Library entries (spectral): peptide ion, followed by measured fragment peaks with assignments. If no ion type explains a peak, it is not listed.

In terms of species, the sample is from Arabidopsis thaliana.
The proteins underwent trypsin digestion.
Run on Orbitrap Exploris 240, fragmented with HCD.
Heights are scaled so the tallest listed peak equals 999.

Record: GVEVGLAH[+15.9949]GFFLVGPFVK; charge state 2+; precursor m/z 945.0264
110.0716	293	imm(H)
120.0812	964	imm(F)
127.0871	221	GP-CO internal
129.1024	927	a2
143.1182	320	GL-CO internal
147.1137	304	y1
155.0830	214	GP internal
157.0971	643	b2
171.1133	204	GL internal
242.1509	143	GLA internal
245.1317	170	PF internal
246.1827	230	y2
286.1416	766	b3
302.1512	175	GPF internal
395.2072	163	GLAH[+15.9949] internal
490.3035	276	y4
547.3240	999	y5
646.3993	306	y6
759.4850	268	y7
906.5532	147	y8
936.5110	221	p-NH3++
1110.6427	257	y10
1246.6711	244	y11-NH3
1263.6774	179	y11
1334.7260	212	y12
1504.8081	478	y14
Probability correct: 0.90